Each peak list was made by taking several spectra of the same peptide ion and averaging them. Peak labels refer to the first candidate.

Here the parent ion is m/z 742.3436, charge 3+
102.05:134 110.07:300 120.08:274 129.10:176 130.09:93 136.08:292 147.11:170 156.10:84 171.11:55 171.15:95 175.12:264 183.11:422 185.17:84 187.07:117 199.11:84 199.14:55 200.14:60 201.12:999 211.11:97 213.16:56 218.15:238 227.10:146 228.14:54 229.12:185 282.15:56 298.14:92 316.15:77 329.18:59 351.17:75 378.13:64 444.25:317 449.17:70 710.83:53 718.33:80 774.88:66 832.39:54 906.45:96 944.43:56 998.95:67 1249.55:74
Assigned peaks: 102.05 a1; 110.07 Imm-H; 120.08 Imm-F; 129.10 y1-18; 130.09 y1-17; 136.08 Imm-Y; 147.11 y1; 171.11 VA internal; 187.07 AD internal; 199.11 PE-28 internal; 200.14 y2-18; 201.12 a2; 211.11 b2-18; 218.15 y2; 227.10 PE internal; 229.12 b2; 282.15 b3-18; 298.14 PEA internal; 316.15 DIS internal; 329.18 y3-18; 378.13 DFD internal; 444.25 y4; 449.17 ADFD internal; 718.33 y13^2+; 774.88 y14^2+; 832.39 y15^2+; 944.43 y8; 998.95 y18^2+; 1249.55 y11
Proposed sequence: EVADFDISVAAYPEVHPEAK and a potassium ion in place of a proton (+37.956 Da), position not fixed by the fragments
How sure: 90%
Protein match: 5,10-methylenetetrahydrofolate reductase (metF, P0AEZ1); Position in protein: 141-160

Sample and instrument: The specimen is from Escherichia coli. The experiment used HCD for fragmentation.